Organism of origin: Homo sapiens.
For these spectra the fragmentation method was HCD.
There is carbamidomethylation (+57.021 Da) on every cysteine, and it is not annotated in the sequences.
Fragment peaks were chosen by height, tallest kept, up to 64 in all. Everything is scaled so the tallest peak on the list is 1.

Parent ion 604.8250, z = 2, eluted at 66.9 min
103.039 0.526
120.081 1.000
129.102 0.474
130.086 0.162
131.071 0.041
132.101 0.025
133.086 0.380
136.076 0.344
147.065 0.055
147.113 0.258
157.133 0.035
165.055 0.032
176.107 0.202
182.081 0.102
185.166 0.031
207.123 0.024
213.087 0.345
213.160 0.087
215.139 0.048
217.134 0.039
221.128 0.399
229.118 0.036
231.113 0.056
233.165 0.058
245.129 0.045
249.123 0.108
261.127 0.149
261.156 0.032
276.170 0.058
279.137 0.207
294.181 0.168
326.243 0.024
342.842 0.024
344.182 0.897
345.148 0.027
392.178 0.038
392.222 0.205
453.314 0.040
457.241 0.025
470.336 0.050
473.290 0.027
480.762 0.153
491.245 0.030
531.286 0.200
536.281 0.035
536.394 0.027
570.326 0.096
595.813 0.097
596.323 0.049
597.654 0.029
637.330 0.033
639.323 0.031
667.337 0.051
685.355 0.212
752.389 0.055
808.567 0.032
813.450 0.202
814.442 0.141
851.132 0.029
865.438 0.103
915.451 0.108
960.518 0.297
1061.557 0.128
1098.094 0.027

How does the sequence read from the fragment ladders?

Precursor m/z 604.8250, charge 2+, neutral mass 1207.635 Da.

y series, C-terminal end first, starting from the mass of water plus a proton (19.018):
y1 147.113: +128.095 = K
y2 294.181: +147.068 = F
y3 457.241: +163.060 = Y
y4 570.326: +113.085 = L/I
y5 685.355: +115.029 = D
y6 813.450: +128.095 = K
y7 960.518: +147.068 = F
y8 1061.557: +101.039 = T
Remaining mass between the last y ion and MH+: 147.09 = F

For the b series, read from the N-terminus and start from a proton (1.007):
b2 249.123: +248.116 = a gap consistent with F + T
b(n) 915.451: +666.328 = residues left unassigned
From the last b ion to the whole peptide (MH+, less water): 275.18 = a gap consistent with F + K

Result: FTFKDLYFK, 1207.628 Da (calculated). The ladders do not distinguish L from I.

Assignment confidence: secure, 99%
Fragment ions: 147.11 y1+ +K | 294.18 y2+ +F | 457.24 y3+ +Y | 570.33 y4+ +L | 685.36 y5+ +D | 813.45 y6+ +K | 960.52 y7+ +F | 480.76 y7++ | 1061.56 y8+ +T | 531.29 y8++ | 249.12 b2+ +FT | 915.45 b7+ | 129.10 y1-H2O+ | 130.09 y1-NH3+ | 276.17 y2-H2O+ | 231.11 b2-H2O+ | 221.13 a2+ | 595.81 precursor-H2O++ | 229.12 internal DL | 120.08 immonium F | 136.08 immonium Y